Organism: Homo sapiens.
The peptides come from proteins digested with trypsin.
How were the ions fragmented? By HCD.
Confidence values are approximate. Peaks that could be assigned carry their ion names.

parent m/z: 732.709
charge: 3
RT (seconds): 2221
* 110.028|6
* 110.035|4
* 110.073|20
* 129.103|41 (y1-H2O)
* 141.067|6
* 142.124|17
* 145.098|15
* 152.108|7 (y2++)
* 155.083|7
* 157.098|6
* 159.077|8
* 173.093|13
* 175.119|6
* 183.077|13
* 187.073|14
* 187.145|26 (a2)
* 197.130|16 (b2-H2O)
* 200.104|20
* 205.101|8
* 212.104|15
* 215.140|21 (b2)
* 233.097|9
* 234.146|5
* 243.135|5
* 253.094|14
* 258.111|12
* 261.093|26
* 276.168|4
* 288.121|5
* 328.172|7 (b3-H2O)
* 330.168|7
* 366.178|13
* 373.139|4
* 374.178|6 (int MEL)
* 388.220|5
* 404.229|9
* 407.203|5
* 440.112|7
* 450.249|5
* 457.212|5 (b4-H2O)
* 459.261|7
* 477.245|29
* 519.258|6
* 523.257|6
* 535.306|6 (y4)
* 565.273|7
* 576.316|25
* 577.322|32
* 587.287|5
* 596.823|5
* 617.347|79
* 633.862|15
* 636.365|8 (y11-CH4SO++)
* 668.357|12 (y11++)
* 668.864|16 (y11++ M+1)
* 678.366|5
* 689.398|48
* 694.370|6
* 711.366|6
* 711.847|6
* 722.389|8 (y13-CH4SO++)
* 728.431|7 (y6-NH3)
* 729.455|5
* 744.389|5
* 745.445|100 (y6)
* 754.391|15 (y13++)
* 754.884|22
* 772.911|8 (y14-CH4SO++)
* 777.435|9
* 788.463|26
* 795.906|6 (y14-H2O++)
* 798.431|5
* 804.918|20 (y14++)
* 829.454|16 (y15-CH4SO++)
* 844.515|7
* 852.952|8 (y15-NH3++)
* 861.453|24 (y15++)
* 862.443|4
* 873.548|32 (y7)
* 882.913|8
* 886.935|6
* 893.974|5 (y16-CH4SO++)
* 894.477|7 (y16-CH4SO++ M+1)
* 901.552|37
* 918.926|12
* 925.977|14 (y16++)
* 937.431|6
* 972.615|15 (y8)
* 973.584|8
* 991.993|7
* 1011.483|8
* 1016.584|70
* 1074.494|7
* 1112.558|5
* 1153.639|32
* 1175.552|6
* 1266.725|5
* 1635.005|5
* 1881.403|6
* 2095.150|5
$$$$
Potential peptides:
#1 LTMELTGDSM(ox)EVKPIMTRK (prob. 99%)
Formula: C92H162N24O31S3; Calculated monoisotopic mass: 2195.1000 Da; Matched intensity: 33%; Protein: Sin3 histone deacetylase corepressor complex component SDS3 (SUDS3, Q9H7L9)